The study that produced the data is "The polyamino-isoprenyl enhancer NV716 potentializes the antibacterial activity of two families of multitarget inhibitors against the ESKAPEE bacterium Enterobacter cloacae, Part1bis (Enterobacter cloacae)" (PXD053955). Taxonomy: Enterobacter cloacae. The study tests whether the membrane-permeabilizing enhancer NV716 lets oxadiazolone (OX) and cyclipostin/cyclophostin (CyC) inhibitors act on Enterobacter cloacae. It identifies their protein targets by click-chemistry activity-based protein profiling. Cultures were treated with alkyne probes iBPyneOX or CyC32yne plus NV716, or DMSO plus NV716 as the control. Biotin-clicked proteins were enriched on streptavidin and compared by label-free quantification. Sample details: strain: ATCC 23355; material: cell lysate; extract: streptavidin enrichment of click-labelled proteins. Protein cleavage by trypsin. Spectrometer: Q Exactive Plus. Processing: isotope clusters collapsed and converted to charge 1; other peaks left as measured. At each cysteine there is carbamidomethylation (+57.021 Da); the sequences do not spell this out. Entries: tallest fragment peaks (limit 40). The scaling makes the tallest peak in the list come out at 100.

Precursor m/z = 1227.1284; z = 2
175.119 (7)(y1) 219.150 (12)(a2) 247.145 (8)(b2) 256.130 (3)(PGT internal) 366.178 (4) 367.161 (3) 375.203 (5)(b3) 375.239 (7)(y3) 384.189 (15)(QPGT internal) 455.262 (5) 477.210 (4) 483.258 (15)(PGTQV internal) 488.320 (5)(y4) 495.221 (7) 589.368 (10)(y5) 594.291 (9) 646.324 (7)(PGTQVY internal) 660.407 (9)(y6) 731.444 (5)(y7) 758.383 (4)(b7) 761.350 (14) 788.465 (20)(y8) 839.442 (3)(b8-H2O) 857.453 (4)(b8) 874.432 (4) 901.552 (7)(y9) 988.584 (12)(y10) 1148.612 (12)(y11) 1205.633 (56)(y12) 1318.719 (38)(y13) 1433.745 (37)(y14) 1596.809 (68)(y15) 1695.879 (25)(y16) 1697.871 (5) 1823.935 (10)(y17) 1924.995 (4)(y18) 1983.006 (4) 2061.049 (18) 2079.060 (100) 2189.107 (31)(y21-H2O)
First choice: FVQPGTQVYDLGCSLGAATLSIR
Match probability: 99%
Matched intensity: 71%
Bond coverage: 19 of 22
Order not shown by the fragments: F1-V2, P4-G5, S21-I22